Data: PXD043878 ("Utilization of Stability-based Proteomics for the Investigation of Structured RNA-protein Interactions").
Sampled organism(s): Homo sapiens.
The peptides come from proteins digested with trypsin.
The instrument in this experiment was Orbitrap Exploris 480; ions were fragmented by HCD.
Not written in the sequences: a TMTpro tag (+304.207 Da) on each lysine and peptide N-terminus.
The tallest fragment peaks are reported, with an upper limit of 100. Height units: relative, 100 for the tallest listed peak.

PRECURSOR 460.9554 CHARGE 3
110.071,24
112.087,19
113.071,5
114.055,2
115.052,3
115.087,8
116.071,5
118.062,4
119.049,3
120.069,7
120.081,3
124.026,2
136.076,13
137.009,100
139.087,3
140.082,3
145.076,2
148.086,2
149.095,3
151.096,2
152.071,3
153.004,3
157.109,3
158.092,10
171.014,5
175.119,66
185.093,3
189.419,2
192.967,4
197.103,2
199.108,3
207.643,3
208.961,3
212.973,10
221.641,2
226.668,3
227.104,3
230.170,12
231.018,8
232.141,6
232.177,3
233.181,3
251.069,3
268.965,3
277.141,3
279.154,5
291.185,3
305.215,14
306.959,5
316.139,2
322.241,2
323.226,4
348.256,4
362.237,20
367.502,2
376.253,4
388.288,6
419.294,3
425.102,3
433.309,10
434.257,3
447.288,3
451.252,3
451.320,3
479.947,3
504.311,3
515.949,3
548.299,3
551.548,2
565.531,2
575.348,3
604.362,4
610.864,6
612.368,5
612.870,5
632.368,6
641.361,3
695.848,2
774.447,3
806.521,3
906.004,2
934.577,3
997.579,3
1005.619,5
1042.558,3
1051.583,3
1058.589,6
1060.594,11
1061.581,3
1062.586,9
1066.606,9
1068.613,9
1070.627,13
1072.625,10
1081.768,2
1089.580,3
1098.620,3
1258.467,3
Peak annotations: y1 175.119 | imm. R-NH3 112.087 | intact tag 305.215 | y1-NH3 158.092 | b5 632.368 | y8 1005.619 | a1 348.256 | b1 376.253 | b3 504.311 | y1-H2O 157.109 | a2 419.294 | b4 575.348 | b7 774.447 | y7 934.577 | y5 806.521 | b2 447.288
Sequences that fit: {"AAGAGAAKR": "99%"}
Modifications: only the fixed ones; Explained intensity: 24%; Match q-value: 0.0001; Neutral mass: 1379.844 Da; Order not shown by the fragments: none